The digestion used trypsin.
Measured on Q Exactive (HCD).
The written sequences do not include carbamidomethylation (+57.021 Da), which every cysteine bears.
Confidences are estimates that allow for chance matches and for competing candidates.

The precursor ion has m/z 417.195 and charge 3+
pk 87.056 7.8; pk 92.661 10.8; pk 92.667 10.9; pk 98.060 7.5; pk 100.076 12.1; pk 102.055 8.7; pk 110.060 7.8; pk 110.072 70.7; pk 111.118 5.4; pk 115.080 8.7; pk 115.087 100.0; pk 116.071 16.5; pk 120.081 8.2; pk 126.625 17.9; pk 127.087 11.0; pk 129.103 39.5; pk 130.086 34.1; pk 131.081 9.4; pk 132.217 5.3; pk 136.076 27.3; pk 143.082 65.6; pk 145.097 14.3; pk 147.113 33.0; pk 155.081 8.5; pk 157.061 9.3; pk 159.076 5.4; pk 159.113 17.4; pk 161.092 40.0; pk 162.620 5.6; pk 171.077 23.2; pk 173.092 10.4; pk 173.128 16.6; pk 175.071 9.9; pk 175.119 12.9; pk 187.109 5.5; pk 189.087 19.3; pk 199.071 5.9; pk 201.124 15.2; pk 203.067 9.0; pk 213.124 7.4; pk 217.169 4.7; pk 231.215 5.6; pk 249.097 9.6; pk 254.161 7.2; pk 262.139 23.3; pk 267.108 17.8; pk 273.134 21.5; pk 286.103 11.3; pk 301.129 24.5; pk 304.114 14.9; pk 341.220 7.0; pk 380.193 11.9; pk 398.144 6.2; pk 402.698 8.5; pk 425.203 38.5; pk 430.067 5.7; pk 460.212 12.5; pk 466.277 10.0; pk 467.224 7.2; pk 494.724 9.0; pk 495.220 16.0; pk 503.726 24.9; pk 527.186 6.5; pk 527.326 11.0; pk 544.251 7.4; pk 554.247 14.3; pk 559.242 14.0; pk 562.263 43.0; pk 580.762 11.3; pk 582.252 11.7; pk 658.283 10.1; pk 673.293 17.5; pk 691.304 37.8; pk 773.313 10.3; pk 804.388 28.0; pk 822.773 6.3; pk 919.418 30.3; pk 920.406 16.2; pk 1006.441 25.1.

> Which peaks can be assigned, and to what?
102.055: imm(E)
110.072: imm(H)
115.087: a2
129.103: y1-18
130.086: y1-17
136.076: imm(Y)
143.082: b2
145.097: internal-AT-28
147.113: y1
155.081: internal-AT-18
161.092: internal-TS-28
171.077: internal-TS-18
173.092: internal-AT
175.071: internal-SD-28
189.087: internal-TS
203.067: internal-SD
249.097: internal-EH-18
262.139: y2
267.108: internal-EH
273.134: internal-HY-28
286.103: internal-TSD-18
301.129: internal-HY
304.114: internal-TSD
380.193: internal-LEH
402.698: y6(2+)
425.203: y3
460.212: y7(2+)
494.724: b9(2+)
495.220: y8-17(2+)
503.726: y8(2+)
544.251: y4-18
554.247: y9(2+)
562.263: y4
580.762: y10-18(2+)
673.293: y5-18
691.304: y5
804.388: y6
919.418: y7
1006.441: y8

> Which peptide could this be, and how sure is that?
AATSDLEHYDK
Certainty: 99%
Lower-ranked matches: none close